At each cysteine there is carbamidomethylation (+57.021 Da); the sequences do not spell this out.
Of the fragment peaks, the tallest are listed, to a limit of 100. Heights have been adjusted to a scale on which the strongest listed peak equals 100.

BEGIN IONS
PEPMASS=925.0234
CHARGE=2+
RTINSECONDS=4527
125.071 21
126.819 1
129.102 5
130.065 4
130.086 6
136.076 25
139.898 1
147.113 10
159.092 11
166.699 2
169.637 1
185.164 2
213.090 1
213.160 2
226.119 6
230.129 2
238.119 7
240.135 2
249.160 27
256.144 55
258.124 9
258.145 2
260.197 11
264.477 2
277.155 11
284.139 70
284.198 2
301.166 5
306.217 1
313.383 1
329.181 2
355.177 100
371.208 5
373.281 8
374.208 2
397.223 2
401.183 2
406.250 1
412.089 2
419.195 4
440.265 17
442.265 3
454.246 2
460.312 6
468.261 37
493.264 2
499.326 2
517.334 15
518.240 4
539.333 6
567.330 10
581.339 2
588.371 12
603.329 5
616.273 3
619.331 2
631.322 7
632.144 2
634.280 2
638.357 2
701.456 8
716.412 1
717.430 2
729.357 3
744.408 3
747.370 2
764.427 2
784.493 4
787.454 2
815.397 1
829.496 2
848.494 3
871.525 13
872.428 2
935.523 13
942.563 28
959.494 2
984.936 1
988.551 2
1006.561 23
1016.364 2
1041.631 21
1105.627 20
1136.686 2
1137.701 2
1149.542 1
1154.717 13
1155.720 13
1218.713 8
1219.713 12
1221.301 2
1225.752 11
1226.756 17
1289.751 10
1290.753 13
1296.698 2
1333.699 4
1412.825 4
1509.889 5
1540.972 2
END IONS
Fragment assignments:
- 147.113: y1 +K
- 260.197: y2 +L
- 373.281: y3 +L
- 460.312: y4 +S
- 517.334: y5 +G
- 588.371: y6 +A
- 701.456: y7 +L
- 848.494: y8 +M(ox)
- 935.523: y9 +S
- 468.261: y9^2
- 1006.561: y10 +A
- 1105.627: y11 +V
- 1218.713: y12 +L
- 1289.751: y13 +A
- 277.155: b2 +YL
- 374.208: b3 +P
- 631.322: b5 +WA
- 744.408: b6 +L
- 129.102: y1-18
- 130.086: y1-17
- 499.326: y5-18
- 784.493: y8-64
- 871.525: y9-64
- 942.563: y10-64
- 988.551: y10-18
- 1041.631: y11-64
- 1154.717: y12-64
- 1225.752: y13-64
- 249.160: a2
- 603.329: a5
- 716.412: a6
- 240.135: int(VAS-18)
- 258.145: int(VAS)
- 284.198: int(ALV)
- 329.181: int(LAGS)
- 355.177: int(PWA)
- 371.208: int(WAL)
- 397.223: int(LPW)
- 419.195: int(ASM(ox)L)
- 567.330: int(PWALV)
- 136.076: immonium Y
- 159.092: immonium W
- 1155.720: y12-64 13C
- 1226.756: y13-64 13C
- 1290.753: y13 13C
First choice: YLPWALVASM(ox)LAGSLLK
ID confidence: 99%
Other possibilities: none in contention
Chemical formula: C88H141N19O22S | Precursor mass error: +5.6 ppm | Protein match: Acyl-coenzyme A diphosphatase FITM2 (FITM2, Q8N6M3) | Organism: Homo sapiens

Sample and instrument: In terms of species, the sample is from Homo sapiens. The sample: clinical group: histologically normal; time: adult; material: heart; extract: SDS-PAGE gel protein fractionation; method: gel fractionation, LTQ Orbitrap Velos; fraction: 20. Proteolysis: trypsin. The data were collected using HCD fragmentation.